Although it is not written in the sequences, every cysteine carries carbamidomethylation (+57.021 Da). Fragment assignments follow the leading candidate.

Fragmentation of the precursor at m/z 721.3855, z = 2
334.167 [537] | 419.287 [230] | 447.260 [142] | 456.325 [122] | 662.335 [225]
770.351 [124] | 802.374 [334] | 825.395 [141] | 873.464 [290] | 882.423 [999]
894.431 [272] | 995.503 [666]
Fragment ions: y(6) (662.335), y(7) +Y (825.395), y(8) +G (882.423), y(9) +I (995.503), b(4) (447.260)
Call: LGYLIGYGTDIEK
Confidence: fairly confident, 90%
Modifications: none; Chemical formula: C67H104N14O21; Error: +4.4 ppm; Share of listed intensity explained: 53%; Residues the ladder does not order: L1-L4, G8-K13

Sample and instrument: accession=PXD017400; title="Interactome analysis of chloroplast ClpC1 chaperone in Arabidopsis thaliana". The sample comes from Arabidopsis thaliana. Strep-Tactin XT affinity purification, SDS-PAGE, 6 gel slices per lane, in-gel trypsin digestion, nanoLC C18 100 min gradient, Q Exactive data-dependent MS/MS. Recorded for this sample: material: rosette leaf, StrepTactin affinity eluate. enzyme=trypsin. The instrument was Q Exactive.